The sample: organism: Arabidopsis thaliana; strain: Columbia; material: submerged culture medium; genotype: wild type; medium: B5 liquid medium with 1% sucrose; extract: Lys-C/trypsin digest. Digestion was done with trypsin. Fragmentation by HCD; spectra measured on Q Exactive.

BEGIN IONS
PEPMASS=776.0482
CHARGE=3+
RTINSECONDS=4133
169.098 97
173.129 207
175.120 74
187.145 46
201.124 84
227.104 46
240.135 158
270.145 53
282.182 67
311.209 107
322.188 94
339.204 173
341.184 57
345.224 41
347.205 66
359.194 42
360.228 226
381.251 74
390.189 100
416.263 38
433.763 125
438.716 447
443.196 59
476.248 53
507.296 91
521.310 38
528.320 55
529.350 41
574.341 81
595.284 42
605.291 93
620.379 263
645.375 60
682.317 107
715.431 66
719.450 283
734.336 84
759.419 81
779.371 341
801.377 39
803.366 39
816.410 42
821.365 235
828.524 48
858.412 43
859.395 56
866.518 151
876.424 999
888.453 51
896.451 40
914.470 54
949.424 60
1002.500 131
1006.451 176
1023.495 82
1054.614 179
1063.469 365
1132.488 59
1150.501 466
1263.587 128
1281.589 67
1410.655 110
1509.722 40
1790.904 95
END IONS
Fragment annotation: 175.120 is y1, 322.188 is y2, 595.284 is y5, 682.317 is y6, 779.371 is y7, 390.189 is y7 2+, 876.424 is y8, 438.716 is y8 2+, 1023.495 is y9, 1281.589 is y12, 359.194 is b4, 858.412 is y8-H2O, 859.395 is y8-NH3, 1263.587 is y12-H2O, 169.098 is b2-H2O, 270.145 is b3-H2O, 341.184 is b4-H2O, 801.377 is b8-H2O, 914.470 is b9-H2O
Best candidate: VSTAIDMTLIGNSFPPSSGEFR, probability 0.90
Modifications: none
Molecular formula: C102H160N26O34S
Error: -3.6 ppm
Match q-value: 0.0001
Measured neutral mass: 2325.123 Da